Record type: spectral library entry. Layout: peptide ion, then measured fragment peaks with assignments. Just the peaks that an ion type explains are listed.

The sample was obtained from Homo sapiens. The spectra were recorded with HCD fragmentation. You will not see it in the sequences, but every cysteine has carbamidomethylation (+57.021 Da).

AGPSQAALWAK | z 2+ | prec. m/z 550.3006
127.087	19% "int(GP-CO)";
129.066	7% "b2+";
129.102	12% "y1-H2O+";
130.087	9% "y1-NH3+";
147.113	18% "y1+";
155.082	24% "int(GP)";
157.098	17% "int(PS-CO)";
159.092	11% "imm(W)";
167.082	8% "int(PS-H2O)";
185.093	16% "int(PS)";
218.151	25% "y2+";
224.103	3% "int(GPS-H2O)";
242.113	3% "int(GPS)";
295.140	18% "b4-H2O+";
313.150	17% "b4+";
371.206	3% "int(ALW)";
384.186	6% "int(PSQA)";
404.230	34% "y3+";
423.199	7% "b5-H2O+";
424.183	6% "b5-NH3+";
428.737	3% "y8-H2O++";
441.207	2% "b5+";
442.245	3% "int(AALW)";
455.224	7% "int(PSQAA)";
477.760	12% "y9-NH3++";
486.270	100% "y9++";
494.238	3% "b6-H2O+";
495.221	3% "b6-NH3+";
514.781	17% "y10++";
517.314	17% "y4+";
541.294	3% "parent-H2O++";
568.307	5% "int(PSQAAL)";
588.350	39% "y5+";
659.388	64% "y6+";
696.368	3% "b8+";
770.426	16% "y7-NH3+";
787.446	31% "y7+";
856.471	3% "y8-H2O+";
857.450	6% "y8-NH3+";
874.479	58% "y8+";
971.538	11% "y9+"
Chance of being right: 99%

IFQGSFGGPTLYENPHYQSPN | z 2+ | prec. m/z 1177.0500
101.072	35% "imm(Q)";
110.072	10% "imm(H)";
120.081	40% "imm(F)";
136.076	11% "imm(Y)";
186.088	27% "int(QG)";
230.114	100% "y2+";
233.165	37% "a2+";
235.118	8% "int(PH)";
255.109	8% "int(QGS-H2O)";
261.160	28% "b2+";
273.122	9% "int(QGS)";
276.136	49% "int(FQ)";
292.129	8% "int(YQ)";
317.146	45% "y3+";
333.154	10% "int(FQG)";
389.220	14% "b3+";
446.241	10% "b4+";
515.263	12% "b5-H2O+";
526.245	14% "int(PHYQ)";
533.265	9% "b5+";
662.319	8% "b6-H2O+";
719.350	8% "b7-H2O+";
737.362	8% "b7+";
745.330	27% "y6+";
825.344	10% "y7-NH3+";
842.379	61% "y7+";
956.416	15% "y8+";
1085.456	14% "y9+";
1248.523	49% "y10+";
1444.625	10% "y12-H2O+";
1616.749	12% "y14+"
Chance of being right: 99%

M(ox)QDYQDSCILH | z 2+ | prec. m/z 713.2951
101.071	19% "imm(Q)";
110.072	47% "imm(H)";
133.043	5% "imm(C(cam))";
136.076	66% "imm(Y)";
156.077	100% "y1+";
199.181	49% "int(IL-CO)";
212.103	22% "b2-CH4SO+";
227.176	24% "int(IL)";
244.093	9% "int(QD)";
251.150	7% "y2-H2O+";
259.074	22% "b2-NH3+";
269.161	38% "y2+";
276.102	42% "b2+";
327.131	10% "b3-CH4SO+";
361.155	5% "int(SCI)";
382.247	11% "y3+";
391.129	35% "b3+";
407.157	4% "int(QDY)";
526.197	8% "a4+";
554.193	8% "b4+";
629.309	27% "y5+";
726.319	4% "y6-H2O+";
744.340	32% "y6+";
854.389	7% "y7-H2O+";
855.371	17% "y7-NH3+";
872.387	15% "y7+";
1035.459	26% "y8+";
1150.487	29% "y9+";
1261.515	8% "y10-NH3+"
Chance of being right: 99%